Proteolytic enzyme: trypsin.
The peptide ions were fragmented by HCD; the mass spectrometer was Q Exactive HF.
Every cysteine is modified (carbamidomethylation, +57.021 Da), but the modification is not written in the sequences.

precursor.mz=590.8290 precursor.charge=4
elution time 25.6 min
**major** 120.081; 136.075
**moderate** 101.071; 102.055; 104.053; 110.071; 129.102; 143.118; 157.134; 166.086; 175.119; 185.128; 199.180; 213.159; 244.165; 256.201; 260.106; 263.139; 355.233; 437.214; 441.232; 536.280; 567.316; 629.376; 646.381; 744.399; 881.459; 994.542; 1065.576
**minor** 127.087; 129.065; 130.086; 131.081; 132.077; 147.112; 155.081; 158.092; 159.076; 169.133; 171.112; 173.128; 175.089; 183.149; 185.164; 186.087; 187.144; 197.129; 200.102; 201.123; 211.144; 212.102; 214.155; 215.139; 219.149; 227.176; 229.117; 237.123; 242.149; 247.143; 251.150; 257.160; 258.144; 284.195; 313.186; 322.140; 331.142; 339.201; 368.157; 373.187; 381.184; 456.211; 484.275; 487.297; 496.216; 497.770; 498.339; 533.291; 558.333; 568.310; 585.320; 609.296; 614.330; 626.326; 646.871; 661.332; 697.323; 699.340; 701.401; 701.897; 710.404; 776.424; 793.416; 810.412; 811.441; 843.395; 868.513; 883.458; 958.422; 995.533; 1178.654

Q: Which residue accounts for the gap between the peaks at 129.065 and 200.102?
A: The spacing comes out at 71.037. That corresponds to alanine (A), residue mass 71.037.

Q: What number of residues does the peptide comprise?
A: Peptide length = 24 residues.

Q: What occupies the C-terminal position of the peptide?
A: Arginine (R)

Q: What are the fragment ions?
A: y1 175.119; y4 487.297; y5 558.333; y6 629.376; y7 744.399; y8 881.459; y8²⁺ 441.232; y9 994.542; y9²⁺ 497.770; y10 1065.576; y10²⁺ 533.291; y11 1178.654; y12²⁺ 646.381; y13²⁺ 710.404; y15²⁺ 811.441; b2 129.065; b3 200.102; b6 456.211; b8 626.326; y1-NH3 158.092; y13-H2O²⁺ 701.401; y13-NH3²⁺ 701.897; b5-NH3 368.157; b7-NH3 496.216; b8-NH3 609.296; b10-NH3 793.416; a2 101.071; internal AGL 242.149; internal GLL 284.195; internal LAQ 313.186; internal AMQ 331.142; internal QIL 355.233; internal MQI 373.187; internal ALHD 437.214; imm. M 104.053; imm. H 110.071

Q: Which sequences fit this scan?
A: AGAANAGLLAMQILALHDAALAQR [0.90]